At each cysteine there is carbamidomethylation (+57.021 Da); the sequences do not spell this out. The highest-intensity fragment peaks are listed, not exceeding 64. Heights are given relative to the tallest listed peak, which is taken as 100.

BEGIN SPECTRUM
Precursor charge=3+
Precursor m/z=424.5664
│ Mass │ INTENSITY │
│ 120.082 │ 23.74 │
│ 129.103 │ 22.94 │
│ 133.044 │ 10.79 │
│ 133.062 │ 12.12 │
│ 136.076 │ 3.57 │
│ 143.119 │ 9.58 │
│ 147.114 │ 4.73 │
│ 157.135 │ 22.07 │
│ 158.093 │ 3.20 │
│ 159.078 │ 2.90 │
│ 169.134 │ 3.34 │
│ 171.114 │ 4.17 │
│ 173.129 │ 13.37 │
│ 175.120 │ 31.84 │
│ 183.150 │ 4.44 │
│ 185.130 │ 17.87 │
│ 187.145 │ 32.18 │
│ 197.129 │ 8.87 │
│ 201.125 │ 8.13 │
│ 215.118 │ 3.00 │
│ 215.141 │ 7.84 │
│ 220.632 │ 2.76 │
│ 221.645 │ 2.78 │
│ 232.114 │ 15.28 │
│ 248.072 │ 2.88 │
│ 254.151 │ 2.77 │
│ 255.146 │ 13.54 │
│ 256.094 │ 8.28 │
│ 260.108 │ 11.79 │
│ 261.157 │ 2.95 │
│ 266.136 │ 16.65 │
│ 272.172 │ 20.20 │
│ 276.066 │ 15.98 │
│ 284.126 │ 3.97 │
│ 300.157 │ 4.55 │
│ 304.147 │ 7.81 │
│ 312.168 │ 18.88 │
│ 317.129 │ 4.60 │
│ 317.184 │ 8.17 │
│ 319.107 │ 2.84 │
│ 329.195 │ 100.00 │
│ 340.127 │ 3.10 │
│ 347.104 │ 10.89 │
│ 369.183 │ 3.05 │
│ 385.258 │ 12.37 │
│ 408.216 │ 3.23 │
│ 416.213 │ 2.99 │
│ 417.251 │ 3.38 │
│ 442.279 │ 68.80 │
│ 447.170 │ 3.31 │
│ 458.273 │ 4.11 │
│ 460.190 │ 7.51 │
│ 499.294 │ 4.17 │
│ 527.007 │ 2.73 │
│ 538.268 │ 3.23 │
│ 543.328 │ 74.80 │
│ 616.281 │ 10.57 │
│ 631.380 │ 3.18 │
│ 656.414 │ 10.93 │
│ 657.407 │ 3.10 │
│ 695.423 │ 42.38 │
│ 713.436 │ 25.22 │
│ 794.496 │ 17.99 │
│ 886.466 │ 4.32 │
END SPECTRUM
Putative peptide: LADCVGLTLGPR
Conf.: 99%
Mods: only the fixed ones
Molecular formula: C54H94N16O17S
Theoretical neutral mass: 1270.6704 Da
Precursor error: +5.5 ppm
Bond coverage: 10 of 11
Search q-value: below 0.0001
Precursor neutral mass: 1270.677 Da
Order not shown by the fragments: L1-A2
Fragment ions: 133.044 immonium C(cam), 143.119 internal GL-CO, 157.135 a2, 158.093 y1-NH3, 171.114 internal GL, 175.120 y1, 185.130 b2, 187.145 internal LT-CO, 197.129 internal LT-H2O, 215.141 internal LT, 221.645 y4(2+), 232.114 internal CV-CO, 248.072 internal DC-CO, 255.146 y2-NH3, 260.108 internal CV, 272.172 y2, 276.066 internal DC, 300.157 b3, 312.168 y3-NH3, 317.129 internal CVG, 329.195 y3, 347.104 internal ADC, 442.279 y4, 460.190 b4, 543.328 y5, 616.281 b6, 656.414 y6, 695.423 y7-H2O, 713.436 y7, 794.496 y8-H2O

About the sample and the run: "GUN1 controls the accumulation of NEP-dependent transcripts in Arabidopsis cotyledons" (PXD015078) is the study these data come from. Sample: Arabidopsis thaliana. Recorded for this sample: strain: Col-0; genotype: wild type; material: seedlings (cotyledons); treatment: lincomycin; time: 6 days after sowing; extract: soluble protein fraction. The proteins had been digested by trypsin. Mass spectrometer: Q Exactive.